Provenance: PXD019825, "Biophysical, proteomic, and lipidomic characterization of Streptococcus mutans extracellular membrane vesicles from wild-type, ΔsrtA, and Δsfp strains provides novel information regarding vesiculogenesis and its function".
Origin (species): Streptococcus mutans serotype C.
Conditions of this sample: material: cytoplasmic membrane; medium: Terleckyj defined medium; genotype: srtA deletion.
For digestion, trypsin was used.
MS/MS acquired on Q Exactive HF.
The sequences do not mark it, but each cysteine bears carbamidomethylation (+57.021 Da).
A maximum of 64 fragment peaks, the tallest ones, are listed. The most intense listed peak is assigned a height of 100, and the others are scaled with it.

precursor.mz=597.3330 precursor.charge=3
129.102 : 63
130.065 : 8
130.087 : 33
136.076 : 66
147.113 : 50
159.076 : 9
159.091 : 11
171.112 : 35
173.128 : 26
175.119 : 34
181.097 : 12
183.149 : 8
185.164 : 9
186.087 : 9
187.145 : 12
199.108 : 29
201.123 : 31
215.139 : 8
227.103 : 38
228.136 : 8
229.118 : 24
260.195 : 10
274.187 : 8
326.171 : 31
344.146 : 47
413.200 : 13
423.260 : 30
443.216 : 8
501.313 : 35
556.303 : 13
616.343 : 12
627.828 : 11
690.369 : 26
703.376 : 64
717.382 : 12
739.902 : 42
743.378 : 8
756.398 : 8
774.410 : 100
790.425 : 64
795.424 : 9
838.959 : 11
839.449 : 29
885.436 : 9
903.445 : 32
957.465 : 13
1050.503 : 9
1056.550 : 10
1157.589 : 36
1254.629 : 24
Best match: IPTVDVNRFPLDYLK
Certainty: very strong, 99%
Could also be: none in contention
Modified residues: none; Formula: C84H132N20O23; Error: -0.1 ppm; Matched intensity: 36%; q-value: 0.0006; Source protein: ATP-grasp domain-containing protein (IGS65_007910, A0AAX1K1I8); Taxon: Streptococcus mutans; Precursor neutral mass: 1788.977 Da; Order taken from the database: D5-D12
Peak labels: 147.113 [y1+] | 260.195 [y2+] | 423.260 [y3+] | 690.369 [y11++] | 739.902 [y12++] | 790.425 [y13++] | 838.959 [y14++] | 129.102 [y1-H2O+] | 130.087 [y1-NH3+] | 183.149 [a2+] | 326.171 [int. PLD] | 413.200 [int. PTVD] | 136.076 [Y immonium]
Further peaks fit a co-eluting peptide: IDDLVANFEASDNIVR/3 at m/z 597.63, with 175.119 [y1+] | 229.118 [b2+] | 274.187 [y2+] | 344.146 [b3+] | 501.313 [y4+] | 616.343 [y5+] | 703.376 [y6+] | 774.410 [y7+] | 903.445 [y8+]